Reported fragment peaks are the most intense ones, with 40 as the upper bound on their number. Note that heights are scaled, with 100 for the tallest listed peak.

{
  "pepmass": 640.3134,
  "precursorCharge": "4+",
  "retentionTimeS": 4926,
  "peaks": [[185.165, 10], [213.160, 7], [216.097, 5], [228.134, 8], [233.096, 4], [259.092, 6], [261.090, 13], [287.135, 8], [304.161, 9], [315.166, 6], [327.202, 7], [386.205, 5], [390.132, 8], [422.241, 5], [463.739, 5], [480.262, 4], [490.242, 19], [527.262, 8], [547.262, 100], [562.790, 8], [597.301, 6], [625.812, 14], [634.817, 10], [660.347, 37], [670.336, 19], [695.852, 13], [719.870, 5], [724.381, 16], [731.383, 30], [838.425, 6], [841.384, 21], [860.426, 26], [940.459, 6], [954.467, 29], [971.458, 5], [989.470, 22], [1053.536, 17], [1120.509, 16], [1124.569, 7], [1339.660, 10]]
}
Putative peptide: IDQFHEALVASGAVMEEALGWER 99%
Molecular formula: C113H172N30O36S
Theoretical neutral mass: 2557.2271 Da
Share of listed intensity explained: 87%
Species: Psylliodes chrysocephalus
Residues the ladder does not order: I1-A7, S11-G12, E22-R23
Assignments:
185.17 → LV-28 internal
213.16 → LV internal
216.10 → ASG internal
228.13 → GAV internal
233.10 → ME-28 internal
259.09 → EE internal
261.09 → ME internal
287.14 → y2-17
304.16 → y2
315.17 → VASG internal
390.13 → MEE internal
490.24 → y3
547.26 → y4
562.79 → b10(2+)
597.30 → b11-18(2+)
625.81 → b12-18(2+)
634.82 → b12(2+)
660.35 → y5
670.34 → b13(2+)
719.87 → b14(2+)
731.38 → y6
841.38 → b7
860.43 → y7
954.47 → b8
971.46 → y8-18
989.47 → y8
1053.54 → b9
1120.51 → y9
1124.57 → b10
1339.66 → b13

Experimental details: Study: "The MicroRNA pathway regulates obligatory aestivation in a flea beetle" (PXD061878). This one is from Psylliodes chrysocephalus. Conditions of this sample: material: whole body, adult females (pool of 4). The enzyme used for digestion was trypsin. Instrument: Q Exactive (fragmentation by HCD).